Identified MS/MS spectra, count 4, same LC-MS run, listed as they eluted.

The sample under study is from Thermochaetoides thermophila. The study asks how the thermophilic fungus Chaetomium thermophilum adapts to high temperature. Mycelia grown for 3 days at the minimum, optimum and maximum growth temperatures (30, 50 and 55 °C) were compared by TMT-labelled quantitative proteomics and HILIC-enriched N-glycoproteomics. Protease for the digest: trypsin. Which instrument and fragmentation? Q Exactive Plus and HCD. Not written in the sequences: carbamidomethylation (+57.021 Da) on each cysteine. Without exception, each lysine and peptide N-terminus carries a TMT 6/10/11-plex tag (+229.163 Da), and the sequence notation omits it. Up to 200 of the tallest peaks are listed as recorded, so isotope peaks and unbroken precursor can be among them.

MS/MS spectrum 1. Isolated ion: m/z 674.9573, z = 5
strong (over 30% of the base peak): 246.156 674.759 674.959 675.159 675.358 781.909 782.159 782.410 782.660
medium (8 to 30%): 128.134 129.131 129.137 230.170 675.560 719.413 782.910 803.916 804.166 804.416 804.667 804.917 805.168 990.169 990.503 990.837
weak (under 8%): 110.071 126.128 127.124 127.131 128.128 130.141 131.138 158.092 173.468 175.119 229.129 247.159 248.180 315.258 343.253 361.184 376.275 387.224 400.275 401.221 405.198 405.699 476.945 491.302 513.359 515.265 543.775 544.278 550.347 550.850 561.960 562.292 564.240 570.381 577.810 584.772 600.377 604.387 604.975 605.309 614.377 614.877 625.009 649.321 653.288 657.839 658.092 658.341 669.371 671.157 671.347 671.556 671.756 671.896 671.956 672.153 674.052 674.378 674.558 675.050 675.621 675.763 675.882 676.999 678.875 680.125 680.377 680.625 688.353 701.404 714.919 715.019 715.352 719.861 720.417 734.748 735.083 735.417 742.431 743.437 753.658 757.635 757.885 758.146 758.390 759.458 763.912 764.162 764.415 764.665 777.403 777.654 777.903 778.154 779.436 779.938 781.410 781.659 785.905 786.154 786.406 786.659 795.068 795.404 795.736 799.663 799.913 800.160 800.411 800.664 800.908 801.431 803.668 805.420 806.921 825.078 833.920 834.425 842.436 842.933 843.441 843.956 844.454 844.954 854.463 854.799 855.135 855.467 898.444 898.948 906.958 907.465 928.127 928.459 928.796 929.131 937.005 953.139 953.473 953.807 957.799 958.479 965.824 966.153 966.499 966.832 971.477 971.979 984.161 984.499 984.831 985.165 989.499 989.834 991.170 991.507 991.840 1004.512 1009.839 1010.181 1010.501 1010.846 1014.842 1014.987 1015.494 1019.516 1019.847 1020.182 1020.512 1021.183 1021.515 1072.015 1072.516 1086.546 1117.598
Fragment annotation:
y1 +R: 175.119
y2 +A: 246.156
y3 +D: 361.184
y5 +YE: 653.288
y6²⁺ +R: 405.198
y9²⁺ +PFD: 584.772
y11²⁺ +SK: 806.921
y12²⁺ +A: 842.436
y12³⁺: 561.960
y13²⁺ +E: 906.958
y13³⁺: 604.975
y14²⁺ +E: 971.477
y15²⁺ +S: 1014.987
y15³⁺: 676.999
y16²⁺ +N: 1072.015
y16³⁺: 715.019
y21³⁺: 953.139
y23³⁺ +GL: 1009.839
b1 +L: 343.253
b2 +G: 400.275
b3 +L: 513.359
b4 +G: 570.381
b6 +GD: 742.431
b7²⁺ +K: 550.347
b8²⁺ +Q: 614.377
b10²⁺ +NS: 714.919
b11²⁺ +E: 779.436
b12²⁺ +E: 843.956
b15³⁺ +ASK: 734.748
b18³⁺ +PFD: 854.463
y1-NH3: 158.092
y2-NH3: 229.129
y12-NH3²⁺: 833.920
y13-NH3²⁺: 898.444
a1: 315.258
prec-H2O⁵⁺: 671.157
prec-NH3⁵⁺: 671.347
prec⁵⁺: 674.759
int. DRYE: 564.240
intact tag: 230.170
tag reporter: 126.128
tag reporter: 127.124
tag reporter: 127.131
tag reporter: 128.128
tag reporter: 128.134
tag reporter: 129.131
tag reporter: 129.137
tag reporter: 130.141
tag reporter: 131.138
y2 M+1: 247.159
y6²⁺ M+1: 405.699
b7²⁺ M+1: 550.850
y12³⁺ M+1: 562.292
y13³⁺ M+1: 605.309
b8²⁺ M+1: 614.877
prec⁵⁺ M+1: 674.959
prec⁵⁺ M+2: 675.159
prec⁵⁺ M+3: 675.358
y16³⁺ M+1: 715.352
b15³⁺ M+1: 735.083
b15³⁺ M+2: 735.417
b6 M+1: 743.437
b11²⁺ M+1: 779.938
y12-NH3²⁺ M+1: 834.425
y12²⁺ M+1: 842.933
y12²⁺ M+2: 843.441
b12²⁺ M+1: 844.454
b12²⁺ M+2: 844.954
b18³⁺ M+1: 854.799
b18³⁺ M+2: 855.135
b18³⁺ M+3: 855.467
y13-NH3²⁺ M+1: 898.948
y13²⁺ M+1: 907.465
y21³⁺ M+1: 953.473
y21³⁺ M+2: 953.807
y14²⁺ M+1: 971.979
y23³⁺ M+1: 1010.181
y15²⁺ M+1: 1015.494
y16²⁺ M+1: 1072.516
Proposed sequence: LGLGGDKQNSEEASKPFDRYEDAR selected as M+1
Match confidence: 99%

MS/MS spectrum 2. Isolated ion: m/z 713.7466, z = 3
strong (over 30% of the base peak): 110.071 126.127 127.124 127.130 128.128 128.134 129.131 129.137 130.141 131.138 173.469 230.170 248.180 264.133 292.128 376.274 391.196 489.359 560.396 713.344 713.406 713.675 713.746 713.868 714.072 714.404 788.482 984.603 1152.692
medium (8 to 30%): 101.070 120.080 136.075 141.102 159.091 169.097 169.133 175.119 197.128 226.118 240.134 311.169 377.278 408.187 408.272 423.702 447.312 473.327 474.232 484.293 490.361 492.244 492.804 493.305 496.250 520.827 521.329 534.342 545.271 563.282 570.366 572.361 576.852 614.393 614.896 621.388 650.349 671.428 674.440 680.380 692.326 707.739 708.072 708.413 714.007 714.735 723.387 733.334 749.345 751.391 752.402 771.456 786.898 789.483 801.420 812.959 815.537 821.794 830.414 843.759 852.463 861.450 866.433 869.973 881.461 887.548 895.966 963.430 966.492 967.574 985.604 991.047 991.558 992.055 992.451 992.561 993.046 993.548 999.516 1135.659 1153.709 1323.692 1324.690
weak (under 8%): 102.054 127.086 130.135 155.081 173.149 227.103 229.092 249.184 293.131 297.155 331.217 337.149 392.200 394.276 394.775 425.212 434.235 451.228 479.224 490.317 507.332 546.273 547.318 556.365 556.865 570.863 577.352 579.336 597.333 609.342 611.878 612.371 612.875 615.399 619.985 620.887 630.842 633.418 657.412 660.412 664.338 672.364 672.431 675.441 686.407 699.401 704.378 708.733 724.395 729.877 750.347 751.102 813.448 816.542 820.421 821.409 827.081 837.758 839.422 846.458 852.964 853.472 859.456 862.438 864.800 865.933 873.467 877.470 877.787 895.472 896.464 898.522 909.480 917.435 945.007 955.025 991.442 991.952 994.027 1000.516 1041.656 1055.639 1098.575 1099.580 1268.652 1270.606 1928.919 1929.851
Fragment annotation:
y1 +K: 376.274
y2 +N: 490.317
y3 +C: 650.349
y4 +T: 751.391
y6 +TF: 999.516
y7 +V: 1098.575
y9 +PQ: 1323.692
b3 +EKV: 815.537
b3²⁺: 408.272
b5²⁺ +PQ: 520.827
b6²⁺ +V: 570.366
b7²⁺ +T: 620.887
b7-H2O²⁺: 611.878
b7-NH3²⁺: 612.371
b11-NH3²⁺: 873.467
a1: 331.217
prec-NH3³⁺: 707.739
imm Q: 101.070
imm E: 102.054
imm F: 120.080
intact tag: 230.170
tag reporter: 126.127
tag reporter: 127.124
tag reporter: 127.130
tag reporter: 128.128
tag reporter: 128.134
tag reporter: 129.131
tag reporter: 129.137
tag reporter: 130.135
tag reporter: 130.141
tag reporter: 131.138
y1 M+1: 377.278
b5²⁺ M+1: 521.329
b6²⁺ M+1: 570.863
b7-NH3²⁺ M+1: 612.875
b7²⁺ M+1: 621.388
prec-NH3³⁺ M+1: 708.072
prec-NH3³⁺ M+2: 708.413
b3 M+1: 816.542
y6 M+1: 1000.516
y7 M+1: 1099.580
y9 M+1: 1324.690
Proposed sequence: EKVPQVTFTCNK selected as M+1
Match confidence: 90%

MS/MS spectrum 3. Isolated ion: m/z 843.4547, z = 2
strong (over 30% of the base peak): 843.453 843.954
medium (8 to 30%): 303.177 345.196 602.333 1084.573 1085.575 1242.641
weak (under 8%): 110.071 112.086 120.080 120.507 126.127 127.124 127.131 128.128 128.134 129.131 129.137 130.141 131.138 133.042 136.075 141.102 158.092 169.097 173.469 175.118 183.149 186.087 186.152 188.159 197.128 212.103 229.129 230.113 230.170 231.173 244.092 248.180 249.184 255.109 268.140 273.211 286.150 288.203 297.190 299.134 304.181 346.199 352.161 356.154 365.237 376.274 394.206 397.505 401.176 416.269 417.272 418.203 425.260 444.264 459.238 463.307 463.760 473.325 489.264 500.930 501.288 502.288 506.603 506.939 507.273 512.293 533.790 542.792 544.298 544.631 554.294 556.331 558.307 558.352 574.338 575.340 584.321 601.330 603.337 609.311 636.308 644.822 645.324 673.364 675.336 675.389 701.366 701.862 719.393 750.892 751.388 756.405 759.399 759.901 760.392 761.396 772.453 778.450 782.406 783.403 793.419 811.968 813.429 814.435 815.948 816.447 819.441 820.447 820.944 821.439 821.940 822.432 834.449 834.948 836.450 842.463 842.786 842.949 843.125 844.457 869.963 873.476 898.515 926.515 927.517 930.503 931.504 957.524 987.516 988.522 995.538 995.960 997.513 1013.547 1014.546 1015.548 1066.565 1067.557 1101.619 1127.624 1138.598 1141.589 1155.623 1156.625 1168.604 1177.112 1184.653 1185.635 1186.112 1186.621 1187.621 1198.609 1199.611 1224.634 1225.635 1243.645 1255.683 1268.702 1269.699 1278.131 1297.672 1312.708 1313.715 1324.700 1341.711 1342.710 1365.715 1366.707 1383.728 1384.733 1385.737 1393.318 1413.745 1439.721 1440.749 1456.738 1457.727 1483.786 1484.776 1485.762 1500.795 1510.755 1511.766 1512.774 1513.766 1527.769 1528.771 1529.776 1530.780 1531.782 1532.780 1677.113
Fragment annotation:
y1 +R: 175.118
y3 +GA: 303.177
y4 +N(+0.98): 418.203
y7 +AAL: 673.364
y8 +S: 760.392
y9 +I: 873.476
y10 +G: 930.503
y11 +G: 987.516
y12²⁺ +P: 542.792
y13 +T: 1185.635
y14 +G: 1242.641
y15 +V: 1341.711
b1 +D: 345.196
b2 +V: 444.264
b3 +G: 501.288
b4 +T: 602.333
b6 +PG: 756.405
b7 +G: 813.429
b8 +I: 926.515
b9 +S: 1013.547
b10 +A: 1084.573
b11 +A: 1155.623
b12 +L: 1268.702
b13 +N(+0.98): 1383.728
b14 +G: 1440.749
y1-NH3: 158.092
y2-NH3: 229.129
y3-NH3: 286.150
y4-NH3: 401.176
y12-NH3: 1067.557
y12-H2O²⁺: 533.790
y13-NH3: 1168.604
y14-H2O: 1224.634
b4-H2O: 584.321
b9-H2O: 995.538
b10-H2O: 1066.565
b13-H2O: 1365.715
a2: 416.269
a4: 574.338
a8: 898.515
a11: 1127.624
prec-H2O²⁺: 834.449
prec²⁺: 843.453
int. PGG: 212.103
int. SAA: 230.113
int. N(+0.98)GA: 244.092
imm R-NH3: 112.086
intact tag: 230.170
tag reporter: 126.127
tag reporter: 127.124
tag reporter: 127.131
tag reporter: 128.128
tag reporter: 128.134
tag reporter: 129.131
tag reporter: 129.137
tag reporter: 130.141
tag reporter: 131.138
intact tag M+1: 231.173
y3 M+1: 304.181
b1 M+1: 346.199
a2 M+1: 417.272
b3 M+1: 502.288
a4 M+1: 575.340
b4 M+1: 603.337
y8 M+1: 761.396
b7 M+1: 814.435
prec-H2O²⁺ M+1: 834.948
prec²⁺ M+1: 843.954
prec²⁺ M+2: 844.457
b8 M+1: 927.517
y10 M+1: 931.504
y11 M+1: 988.522
b10 M+1: 1085.575
b11 M+1: 1156.625
y14-H2O M+1: 1225.635
y14 M+1: 1243.645
b12 M+1: 1269.699
y15 M+1: 1342.710
b13-H2O M+1: 1366.707
b13 M+1: 1384.733
b13 M+2: 1385.737
Proposed sequence: DVGTPGGISAALN(+0.98)GAR
Match confidence: 99%

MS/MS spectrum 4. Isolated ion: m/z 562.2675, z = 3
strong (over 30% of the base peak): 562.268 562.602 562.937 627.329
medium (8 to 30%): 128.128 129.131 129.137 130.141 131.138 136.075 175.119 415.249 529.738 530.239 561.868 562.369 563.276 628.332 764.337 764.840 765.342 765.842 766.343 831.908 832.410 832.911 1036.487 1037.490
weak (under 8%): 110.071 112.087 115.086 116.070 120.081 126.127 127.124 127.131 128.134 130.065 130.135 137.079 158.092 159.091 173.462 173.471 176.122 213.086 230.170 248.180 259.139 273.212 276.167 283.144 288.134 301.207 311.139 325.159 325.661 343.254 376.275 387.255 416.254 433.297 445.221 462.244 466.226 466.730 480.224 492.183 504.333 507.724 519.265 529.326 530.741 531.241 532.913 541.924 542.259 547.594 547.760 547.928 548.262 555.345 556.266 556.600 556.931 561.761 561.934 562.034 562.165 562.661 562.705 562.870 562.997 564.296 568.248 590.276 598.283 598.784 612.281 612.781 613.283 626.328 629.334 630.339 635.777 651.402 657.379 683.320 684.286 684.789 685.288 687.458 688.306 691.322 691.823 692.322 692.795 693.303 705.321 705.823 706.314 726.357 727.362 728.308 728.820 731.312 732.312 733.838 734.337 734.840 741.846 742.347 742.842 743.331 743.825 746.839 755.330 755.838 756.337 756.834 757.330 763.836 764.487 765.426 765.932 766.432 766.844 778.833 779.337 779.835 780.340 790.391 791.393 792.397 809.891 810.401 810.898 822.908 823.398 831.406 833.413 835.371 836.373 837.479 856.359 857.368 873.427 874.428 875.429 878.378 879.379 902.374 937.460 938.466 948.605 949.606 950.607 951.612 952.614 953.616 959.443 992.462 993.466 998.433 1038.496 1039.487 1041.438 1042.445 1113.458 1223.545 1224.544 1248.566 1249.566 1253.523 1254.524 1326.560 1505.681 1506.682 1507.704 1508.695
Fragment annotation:
y1 +R: 175.119
y2 +T: 276.167
y3 +W: 462.244
y5 +YT: 726.357
y6 +F: 873.427
y7 +Y: 1036.487
y9²⁺ +PD(+21.98): 635.777
y10²⁺ +N: 692.795
b1 +A: 301.207
b2 +N: 415.249
b6: 959.443
b8 +YT: 1223.545
y1-NH3: 158.092
y2-NH3: 259.139
y3-NH3: 445.221
y9-NH3: 1253.523
y10-NH3²⁺: 684.286
a1: 273.212
a2: 387.255
prec-H2O³⁺: 556.266
prec³⁺: 562.268
imm R-NH3: 112.087
imm F: 120.081
imm Y: 136.075
imm W: 159.091
intact tag: 230.170
tag reporter: 126.127
tag reporter: 127.124
tag reporter: 127.131
tag reporter: 128.128
tag reporter: 128.134
tag reporter: 129.131
tag reporter: 129.137
tag reporter: 130.135
tag reporter: 130.141
tag reporter: 131.138
imm Y M+1: 137.079
y1 M+1: 176.122
b2 M+1: 416.254
prec-H2O³⁺ M+1: 556.600
prec-H2O³⁺ M+2: 556.931
prec³⁺ M+1: 562.602
y10-NH3²⁺ M+1: 684.789
y10-NH3²⁺ M+2: 685.288
y10²⁺ M+1: 693.303
y5 M+1: 727.362
y6 M+1: 874.428
y6 M+2: 875.429
y7 M+1: 1037.490
y7 M+2: 1038.496
b8 M+1: 1224.544
y9-NH3 M+1: 1254.524
Proposed sequence: ANPDYFYTWTR plus a sodium ion in place of a proton (+21.982 Da), site not determined
Match confidence: 90%